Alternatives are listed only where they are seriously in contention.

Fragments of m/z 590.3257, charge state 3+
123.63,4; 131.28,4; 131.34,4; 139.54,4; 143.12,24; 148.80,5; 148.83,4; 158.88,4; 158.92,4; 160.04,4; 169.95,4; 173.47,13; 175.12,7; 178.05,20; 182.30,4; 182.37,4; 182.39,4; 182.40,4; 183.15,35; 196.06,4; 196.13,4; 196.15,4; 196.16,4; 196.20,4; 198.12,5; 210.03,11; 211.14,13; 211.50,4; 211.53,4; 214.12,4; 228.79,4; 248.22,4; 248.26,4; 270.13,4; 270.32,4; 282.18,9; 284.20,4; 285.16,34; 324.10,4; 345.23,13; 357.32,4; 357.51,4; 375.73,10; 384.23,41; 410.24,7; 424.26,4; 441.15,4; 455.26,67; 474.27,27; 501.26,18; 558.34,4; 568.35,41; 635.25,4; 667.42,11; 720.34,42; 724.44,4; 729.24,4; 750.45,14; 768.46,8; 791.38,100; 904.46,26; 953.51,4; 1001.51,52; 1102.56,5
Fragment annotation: 791.38 y7; 455.26 b4; 1001.51 y9; 720.34 y6; 384.23 b3; 568.35 b5; 183.15 int. PI-28; 285.16 b2; 474.27 y4; 904.46 y8; 143.12 a1; 501.26 y9^2; 750.45 b7-18; 345.23 y3; 211.14 int. PI; 667.42 b6; 282.18 int. PIA; 768.46 b7; 175.12 y1; 1102.56 y10; 284.20 int. VAL; 214.12 int. NV
Interpretation: (+57.02)-INVALVTPIAMDEGLR - 75%
Neutral mass: 1767.955 Da

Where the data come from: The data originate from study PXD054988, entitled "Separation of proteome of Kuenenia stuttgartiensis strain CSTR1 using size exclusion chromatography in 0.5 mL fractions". Taxon: Candidatus Kuenenia stuttgartensis. The sample: run type: fraction series; strain: CSTR1; material: cell extract; extract: size exclusion fraction F18 (0.5 mL); fraction: F18. The protease here was trypsin. The peptide ions were fragmented by HCD; the mass spectrometer was Orbitrap Fusion.